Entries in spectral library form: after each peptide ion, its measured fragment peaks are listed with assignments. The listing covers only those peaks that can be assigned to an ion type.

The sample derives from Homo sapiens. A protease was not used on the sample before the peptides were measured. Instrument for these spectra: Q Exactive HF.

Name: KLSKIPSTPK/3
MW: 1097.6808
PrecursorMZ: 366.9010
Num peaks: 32
129.103 48 y1-H2O
130.087 3 y1-NH3
147.113 7 y1
167.082 3 PS-H2O internal
185.093 2 PS internal
198.124 2 SK-H2O internal
216.135 20 SK internal
225.161 3 b2-NH3
226.156 8 y2-H2O
242.187 4 b2
244.166 41 y2
268.130 8 PST-H2O internal
286.141 5 PST internal
301.225 4 a3
311.209 4 b3-H2O
312.193 4 b3-NH3
327.204 4 y3-H2O
329.220 12 b3
345.214 9 y3
414.237 2 y4-H2O
432.247 9 y4
440.288 6 b4-NH3
442.304 10 LSKI internal
457.315 20 b4
511.289 5 y5-H2O
529.300 100 y5
542.405 17 a5
552.389 4 b5-H2O
553.371 8 b5-NH3
570.400 3 b5
642.384 7 y6
857.510 6 y8
Certainty: 99%